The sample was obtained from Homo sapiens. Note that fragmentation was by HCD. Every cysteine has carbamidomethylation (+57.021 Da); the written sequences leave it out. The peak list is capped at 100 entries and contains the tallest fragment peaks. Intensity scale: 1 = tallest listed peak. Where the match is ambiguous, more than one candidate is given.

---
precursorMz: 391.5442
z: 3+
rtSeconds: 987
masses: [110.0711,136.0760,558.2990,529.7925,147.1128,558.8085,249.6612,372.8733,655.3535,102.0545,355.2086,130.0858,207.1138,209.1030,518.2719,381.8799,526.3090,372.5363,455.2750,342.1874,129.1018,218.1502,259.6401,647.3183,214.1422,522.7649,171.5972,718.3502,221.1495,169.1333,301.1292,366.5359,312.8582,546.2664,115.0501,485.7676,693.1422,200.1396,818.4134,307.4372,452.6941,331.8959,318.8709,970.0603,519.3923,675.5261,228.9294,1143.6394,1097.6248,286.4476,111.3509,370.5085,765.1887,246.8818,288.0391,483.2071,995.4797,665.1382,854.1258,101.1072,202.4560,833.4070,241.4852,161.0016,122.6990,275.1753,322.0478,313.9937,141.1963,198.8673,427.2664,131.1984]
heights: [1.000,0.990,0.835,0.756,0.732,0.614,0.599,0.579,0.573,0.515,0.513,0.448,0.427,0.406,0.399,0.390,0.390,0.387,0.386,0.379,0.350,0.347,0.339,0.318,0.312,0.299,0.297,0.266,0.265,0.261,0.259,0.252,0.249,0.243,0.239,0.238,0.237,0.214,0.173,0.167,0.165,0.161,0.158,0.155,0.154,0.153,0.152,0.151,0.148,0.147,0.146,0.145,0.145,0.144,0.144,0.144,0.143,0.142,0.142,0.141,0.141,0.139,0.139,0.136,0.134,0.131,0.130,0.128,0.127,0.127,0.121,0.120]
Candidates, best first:
1. GGARLAEYHAK: almost certain
Modifications: none
Error: +0.8 ppm
Share of listed intensity explained: 55%
Cleavages seen: 9 of 10
Species: Homo sapiens
Neutral mass: 1171.611 Da
Peaks accounted for: {"110.0711": "imm H", "136.0760": "imm Y", "558.2990": "y10^2+", "529.7925": "y9^2+", "147.1128": "y1", "655.3535": "b7", "102.0545": "imm E", "355.2086": "y3", "130.0858": "y1-NH3", "209.1030": "internal HA", "518.2719": "y4", "526.3090": "b6", "372.5363": "y10^3+", "455.2750": "b5", "342.1874": "b4", "129.1018": "y1-H2O", "218.1502": "y2", "259.6401": "y4^2+", "647.3183": "y5", "171.5972": "b4^2+", "718.3502": "y6", "301.1292": "internal YH", "115.0501": "b2", "200.1396": "y2-H2O", "818.4134": "b8", "101.1072": "imm K"}